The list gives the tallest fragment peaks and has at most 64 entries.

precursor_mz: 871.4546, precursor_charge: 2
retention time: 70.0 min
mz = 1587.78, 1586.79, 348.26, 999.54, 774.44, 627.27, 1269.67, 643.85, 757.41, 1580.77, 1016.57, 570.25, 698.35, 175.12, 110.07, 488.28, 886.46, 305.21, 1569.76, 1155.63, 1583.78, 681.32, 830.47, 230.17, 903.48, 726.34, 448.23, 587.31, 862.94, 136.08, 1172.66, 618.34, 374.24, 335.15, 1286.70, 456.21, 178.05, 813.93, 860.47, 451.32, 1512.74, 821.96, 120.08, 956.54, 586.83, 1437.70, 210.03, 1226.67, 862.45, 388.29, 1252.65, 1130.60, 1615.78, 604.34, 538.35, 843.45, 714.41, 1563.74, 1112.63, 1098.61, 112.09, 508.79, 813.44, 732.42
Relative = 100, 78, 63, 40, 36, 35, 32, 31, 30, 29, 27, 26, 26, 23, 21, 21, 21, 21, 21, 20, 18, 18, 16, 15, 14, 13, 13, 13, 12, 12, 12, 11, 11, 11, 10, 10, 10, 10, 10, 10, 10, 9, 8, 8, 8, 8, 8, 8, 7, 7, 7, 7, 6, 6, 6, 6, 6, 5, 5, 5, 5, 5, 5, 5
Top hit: (+304.21)-C(+47.98)NGVLEGIRIC(+57.02)R
Assignment confidence: 90%
Also possible: none found
Calculated mass: 1740.8936 Da; Mass error: +0.6 ppm; Bond coverage: 10 of 11; Residues whose order the peaks leave open: G7-I8
Assignments: 112.09 (Imm-R-17), 175.12 (y1), 305.21 (intact tag), 335.15 (y2), 448.23 (y3), 456.21 (b1), 508.79 (y8^2), 570.25 (b2), 586.83 (y10^2), 587.31 (y4-17), 604.34 (y4), 627.27 (b3), 643.85 (y11^2), 698.35 (a4), 726.34 (b4), 757.41 (y6-17), 774.44 (y6), 862.45 (precursor-18^2), 862.94 (precursor-17^2), 886.46 (y7-17), 903.48 (y7), 999.54 (y8-17), 1016.57 (y8), 1098.61 (y9-17), 1155.63 (y10-17), 1172.66 (y10), 1269.67 (y11-17), 1286.70 (y11)

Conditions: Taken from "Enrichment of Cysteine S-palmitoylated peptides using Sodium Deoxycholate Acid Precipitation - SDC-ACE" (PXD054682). Organisms in this study: Acyrthosiphon pisum and Mus musculus. Sample details: material: tissue membrane protein fraction (pooled TMT mix of six tissues); tmt channels: kidney, heart, brain, liver, brown adipose tissue, white adipose tissue (2 replicates each), tissue mixture; extract: SDC-ACE enriched de-palmitoylated peptides; method: TMTpro labelling, high pH RP fractionation, Orbitrap Exploris 480, HCD; fraction: high pH fraction 04. Enzymatic digestion was performed using trypsin. Fragmentation by HCD.